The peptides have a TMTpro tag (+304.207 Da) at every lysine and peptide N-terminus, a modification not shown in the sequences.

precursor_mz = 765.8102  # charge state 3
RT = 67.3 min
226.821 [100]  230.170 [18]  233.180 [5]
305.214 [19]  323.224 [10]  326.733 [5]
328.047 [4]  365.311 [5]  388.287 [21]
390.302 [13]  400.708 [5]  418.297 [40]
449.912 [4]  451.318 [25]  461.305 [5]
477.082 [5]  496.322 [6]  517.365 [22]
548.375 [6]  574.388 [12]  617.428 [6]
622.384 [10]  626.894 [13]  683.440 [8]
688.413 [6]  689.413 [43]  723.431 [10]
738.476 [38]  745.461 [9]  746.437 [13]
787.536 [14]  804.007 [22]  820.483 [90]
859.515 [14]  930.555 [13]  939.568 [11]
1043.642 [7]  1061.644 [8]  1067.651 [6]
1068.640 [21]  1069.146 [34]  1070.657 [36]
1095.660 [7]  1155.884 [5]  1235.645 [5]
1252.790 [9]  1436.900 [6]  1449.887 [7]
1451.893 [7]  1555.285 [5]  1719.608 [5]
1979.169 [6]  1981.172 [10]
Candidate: IVGDGIAIKPTGNK, 99%
Modified residues: only the fixed ones | Formula: C85[13C]21H182N20[15N]6O28 | Precursor mass error: -2.4 ppm | Explained intensity: 53% | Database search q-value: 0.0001
Interpreted peaks:
226.821 [100] [unassigned]  230.170 [18] [unassigned]  233.180 [5] [unassigned]
305.214 [19] [intact tag]  323.224 [10] [unassigned]  326.733 [5] [unassigned]
328.047 [4] [unassigned]  365.311 [5] [unassigned]  388.287 [21] [unassigned]
390.302 [13] [a1]  400.708 [5] [unassigned]  418.297 [40] [b1]
449.912 [4] [unassigned]  451.318 [25] [y1]  461.305 [5] [unassigned]
477.082 [5] [unassigned]  496.322 [6] [unassigned]  517.365 [22] [b2]
548.375 [6] [unassigned]  574.388 [12] [b3]  617.428 [6] [int(AIK)]
622.384 [10] [y3]  626.894 [13] [y6^2]  683.440 [8] [y7^2]
688.413 [6] [unassigned]  689.413 [43] [b4]  723.431 [10] [y4]
738.476 [38] [b9^2]  745.461 [9] [unassigned]  746.437 [13] [b5]
787.536 [14] [unassigned]  804.007 [22] [y10^2]  820.483 [90] [y5]
859.515 [14] [b6]  930.555 [13] [b7]  939.568 [11] [y13^2]
1043.642 [7] [b8]  1061.644 [8] [unassigned]  1067.651 [6] [unassigned]
1068.640 [21] [unassigned]  1069.146 [34] [unassigned]  1070.657 [36] [unassigned]
1095.660 [7] [unassigned]  1155.884 [5] [unassigned]  1235.645 [5] [unassigned]
1252.790 [9] [y6]  1436.900 [6] [y8]  1449.887 [7] [unassigned]
1451.893 [7] [unassigned]  1555.285 [5] [unassigned]  1719.608 [5] [unassigned]
1979.169 [6] [unassigned]  1981.172 [10] [unassigned]

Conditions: Protein digestion was performed with trypsin. For these measurements the instrument was Orbitrap Fusion Lumos.